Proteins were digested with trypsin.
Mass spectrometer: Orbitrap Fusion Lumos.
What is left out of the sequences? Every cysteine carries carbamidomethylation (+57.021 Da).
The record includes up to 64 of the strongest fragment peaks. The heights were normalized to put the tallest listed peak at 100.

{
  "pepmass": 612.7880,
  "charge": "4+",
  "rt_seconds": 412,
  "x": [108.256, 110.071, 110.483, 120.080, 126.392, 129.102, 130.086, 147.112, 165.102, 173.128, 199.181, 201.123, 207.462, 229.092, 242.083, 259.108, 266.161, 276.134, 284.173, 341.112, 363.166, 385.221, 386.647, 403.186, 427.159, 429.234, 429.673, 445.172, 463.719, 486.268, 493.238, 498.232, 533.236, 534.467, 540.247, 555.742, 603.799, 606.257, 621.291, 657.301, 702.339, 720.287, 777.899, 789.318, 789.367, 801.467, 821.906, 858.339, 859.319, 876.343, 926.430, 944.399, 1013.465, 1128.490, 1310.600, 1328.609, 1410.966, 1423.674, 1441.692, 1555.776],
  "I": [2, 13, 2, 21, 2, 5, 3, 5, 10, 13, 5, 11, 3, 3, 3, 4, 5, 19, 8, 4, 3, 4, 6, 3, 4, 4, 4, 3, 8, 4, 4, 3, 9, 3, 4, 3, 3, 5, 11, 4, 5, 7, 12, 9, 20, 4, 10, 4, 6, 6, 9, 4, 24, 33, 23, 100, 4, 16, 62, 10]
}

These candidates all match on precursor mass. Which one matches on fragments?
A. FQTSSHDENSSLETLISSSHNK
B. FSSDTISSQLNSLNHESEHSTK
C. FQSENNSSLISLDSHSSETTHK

The answer is FQSENNSSLISLDSHSSETTHK, option C. Match counts for b and y ions: 2 for A, 1 for B and 18 for C.

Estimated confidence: 99%
Assigned peaks: 147.112: y(1); 284.173: y(2); 385.221: y(3); 486.268: y(4); 702.339: y(6); 789.367: y(7); 926.430: y(8); 463.719: y(8)(2+); 1013.465: y(9); 1128.490: y(10); 621.291: y(11)(2+); 1328.609: y(12); 1441.692: y(13); 777.899: y(14)(2+); 276.134: b(2); 363.166: b(3); 606.257: b(5); 720.287: b(6); 129.102: y(1)-18; 130.086: y(1)-17; 266.161: y(2)-18; 498.232: y(9)-18(2+); 555.742: y(10)-18(2+); 1310.600: y(12)-18; 1423.674: y(13)-18; 259.108: b(2)-17; 789.318: b(7)-18; 876.343: b(8)-18; 173.128: int(SL-28); 201.123: int(SL); 229.092: int(NN); 427.159: int(DSHS); 429.234: int(ISLD); 110.071: Imm-H; 120.080: Imm-F